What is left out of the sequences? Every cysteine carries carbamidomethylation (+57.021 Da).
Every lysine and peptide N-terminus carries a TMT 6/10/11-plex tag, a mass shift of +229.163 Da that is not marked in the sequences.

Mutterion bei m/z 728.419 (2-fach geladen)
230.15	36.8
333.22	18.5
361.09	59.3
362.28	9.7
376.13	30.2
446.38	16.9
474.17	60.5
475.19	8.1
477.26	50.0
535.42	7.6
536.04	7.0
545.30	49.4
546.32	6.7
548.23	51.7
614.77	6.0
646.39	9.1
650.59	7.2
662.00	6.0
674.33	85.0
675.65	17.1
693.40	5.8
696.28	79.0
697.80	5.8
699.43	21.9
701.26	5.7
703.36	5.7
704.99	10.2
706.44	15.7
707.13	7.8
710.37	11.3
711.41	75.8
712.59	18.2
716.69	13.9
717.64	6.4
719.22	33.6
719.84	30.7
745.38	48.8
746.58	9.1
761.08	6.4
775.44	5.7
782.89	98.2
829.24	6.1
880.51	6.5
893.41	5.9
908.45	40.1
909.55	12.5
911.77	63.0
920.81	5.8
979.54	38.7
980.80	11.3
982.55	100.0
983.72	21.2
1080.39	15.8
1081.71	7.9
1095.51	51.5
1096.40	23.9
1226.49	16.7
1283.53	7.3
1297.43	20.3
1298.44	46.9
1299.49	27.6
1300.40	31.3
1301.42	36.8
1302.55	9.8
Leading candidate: MIAEAYATK - 99%
Modifications: only the fixed ones
Calculated monoisotopic mass: 1454.8209 Da
Matched intensity: 61%
From protein: Tetratricopeptide repeat protein 7B (Ttc7b, E9Q6P5)
Observed mass: 1454.823 Da
Explained peaks: 376.13 -> y1, 477.26 -> y2, 548.23 -> y3, 711.41 -> y4, 911.77 -> y6, 982.55 -> y7, 1095.51 -> y8, 361.09 -> b1, 474.17 -> b2, 545.30 -> b3, 674.33 -> b4, 745.38 -> b5, 908.45 -> b6, 979.54 -> b7, 1080.39 -> b8, 693.40 -> y4-H2O, 893.41 -> y6-H2O, 333.22 -> a1, 446.38 -> a2, 646.39 -> a4, 880.51 -> a6, 719.22 -> p-H2O^2+, 362.28 -> b1 isotope, 475.19 -> b2 isotope, 546.32 -> b3 isotope, 712.59 -> y4 isotope, 909.55 -> b6 isotope, 983.72 -> y7 isotope, 1096.40 -> y8 isotope

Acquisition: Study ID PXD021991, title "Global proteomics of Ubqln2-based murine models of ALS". The study's record names Homo sapiens and Mus musculus. Urea lysis, reduction/alkylation, methanol-chloroform precipitation, LysC/trypsin digestion, TMT10-plex labelling, basic-pH reversed-phase fractionation (12 fractions), nanoLC C18 with SPS-MS3 on an Orbitrap Fusion. Conditions of this sample: material: hippocampus; tmt channels: Ubqln2 knockout and wild type littermates mixed; method: TMT10-plex SPS-MS3, Orbitrap Fusion; fraction: 1. The enzyme used for digestion was trypsin. The fragmentation method was CID. Low-resolution MS/MS; allow 0.5 m/z on fragment masses.